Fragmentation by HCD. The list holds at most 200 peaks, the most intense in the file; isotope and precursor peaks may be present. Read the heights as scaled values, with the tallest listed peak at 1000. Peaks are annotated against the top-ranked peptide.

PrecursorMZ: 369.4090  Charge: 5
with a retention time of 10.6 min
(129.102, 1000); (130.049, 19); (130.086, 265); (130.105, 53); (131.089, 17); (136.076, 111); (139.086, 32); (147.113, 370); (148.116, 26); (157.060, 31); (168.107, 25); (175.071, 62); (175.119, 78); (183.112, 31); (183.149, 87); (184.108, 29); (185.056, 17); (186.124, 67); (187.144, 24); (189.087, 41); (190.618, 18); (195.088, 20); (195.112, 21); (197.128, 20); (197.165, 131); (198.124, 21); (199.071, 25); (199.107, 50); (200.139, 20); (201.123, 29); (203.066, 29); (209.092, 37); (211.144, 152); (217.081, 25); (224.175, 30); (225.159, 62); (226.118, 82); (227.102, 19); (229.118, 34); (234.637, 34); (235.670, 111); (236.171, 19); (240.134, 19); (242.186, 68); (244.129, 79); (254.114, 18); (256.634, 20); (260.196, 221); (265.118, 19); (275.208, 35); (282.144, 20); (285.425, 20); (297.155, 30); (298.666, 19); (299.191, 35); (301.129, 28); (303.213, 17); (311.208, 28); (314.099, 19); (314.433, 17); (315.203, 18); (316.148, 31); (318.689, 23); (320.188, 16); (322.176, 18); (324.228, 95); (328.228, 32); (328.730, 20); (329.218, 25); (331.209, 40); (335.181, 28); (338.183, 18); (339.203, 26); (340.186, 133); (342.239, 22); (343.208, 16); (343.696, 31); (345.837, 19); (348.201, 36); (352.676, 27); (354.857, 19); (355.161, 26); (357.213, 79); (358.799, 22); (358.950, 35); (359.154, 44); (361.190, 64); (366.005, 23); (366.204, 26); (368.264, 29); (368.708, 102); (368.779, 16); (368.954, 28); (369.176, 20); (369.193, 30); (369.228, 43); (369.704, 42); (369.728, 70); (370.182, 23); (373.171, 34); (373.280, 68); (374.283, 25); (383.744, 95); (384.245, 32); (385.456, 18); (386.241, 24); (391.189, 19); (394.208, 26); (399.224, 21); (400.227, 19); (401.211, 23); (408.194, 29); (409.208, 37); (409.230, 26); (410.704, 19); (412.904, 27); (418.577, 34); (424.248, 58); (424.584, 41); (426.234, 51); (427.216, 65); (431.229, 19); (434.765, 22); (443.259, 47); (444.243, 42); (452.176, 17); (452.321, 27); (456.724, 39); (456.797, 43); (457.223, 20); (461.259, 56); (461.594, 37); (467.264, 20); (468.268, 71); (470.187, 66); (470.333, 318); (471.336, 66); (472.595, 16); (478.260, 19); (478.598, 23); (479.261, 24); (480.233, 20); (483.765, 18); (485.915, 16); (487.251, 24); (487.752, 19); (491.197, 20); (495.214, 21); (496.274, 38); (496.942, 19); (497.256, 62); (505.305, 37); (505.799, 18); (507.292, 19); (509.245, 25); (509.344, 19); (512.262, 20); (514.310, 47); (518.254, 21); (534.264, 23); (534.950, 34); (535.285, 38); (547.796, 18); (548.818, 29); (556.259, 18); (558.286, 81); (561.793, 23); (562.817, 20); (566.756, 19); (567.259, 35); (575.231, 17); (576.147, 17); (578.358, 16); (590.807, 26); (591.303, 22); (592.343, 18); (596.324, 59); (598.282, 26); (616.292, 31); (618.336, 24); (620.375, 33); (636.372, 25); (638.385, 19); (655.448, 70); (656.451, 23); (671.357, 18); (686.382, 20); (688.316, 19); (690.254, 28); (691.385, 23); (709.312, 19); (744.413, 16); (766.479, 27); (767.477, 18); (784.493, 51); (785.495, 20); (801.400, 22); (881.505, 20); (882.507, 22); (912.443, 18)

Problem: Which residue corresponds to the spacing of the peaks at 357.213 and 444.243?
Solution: The distance between the peaks is 87.030, which fits the residue mass of serine (S), 87.032.

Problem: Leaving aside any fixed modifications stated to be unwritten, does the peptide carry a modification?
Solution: No modification to report.

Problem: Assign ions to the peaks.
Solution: 129.102 y1-H2O+ | 147.113 y1+ | 470.333 y4+ | 130.086 y1-NH3+ | 260.196 y2+ | 340.186 b3-NH3+ | 235.670 y4++ | 383.744 y7-H2O++ | 324.228 internal PLL | 357.213 b3+ | 655.448 y6+ | 242.186 b2+ | 373.280 y3+ | 471.336 y4+ isotope | 427.216 b4-NH3+ | 225.159 b2-NH3+ | 424.248 y11+++ | 130.105 y1-H2O+ isotope | 784.493 y7+ | 426.234 b4-H2O+ | 443.259 internal KEGK | 514.310 y9++ | 359.154 internal DKD | 456.797 y8++ | 444.243 b4+ | 424.584 y11+++ isotope | 496.274 y13+++ | 505.305 y9-H2O++ | 373.171 internal EDK | 328.228 y6++ | 384.245 y7-H2O++ isotope | 316.148 internal LDS | 224.175 b2-H2O+ | 766.479 y7-H2O+ | 452.321 y4-H2O+ | 148.116 y1+ isotope | 339.203 b3-H2O+ | 355.161 internal EDK-H2O | 366.204 precursor-NH3^5 isotope | 374.283 y3+ isotope | 329.218 a3+ | 487.251 internal DKDK | 187.144 y3++ | 366.005 precursor-NH3^5 | 691.385 y12-H2O++ | 656.451 y6+ isotope | 785.495 y7+ isotope | 328.730 y6++ isotope | 467.264 y12+++ | 236.171 y4++ isotope | 688.316 b6+ | 505.799 y9-NH3++ | 556.259 b5-NH3+ | 767.477 y7-H2O+ isotope | 131.089 y1-NH3+ isotope | 343.208 y9+++ | 578.358 y10++

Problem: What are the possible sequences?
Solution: KLDSEDKDKEGKPLLK 99%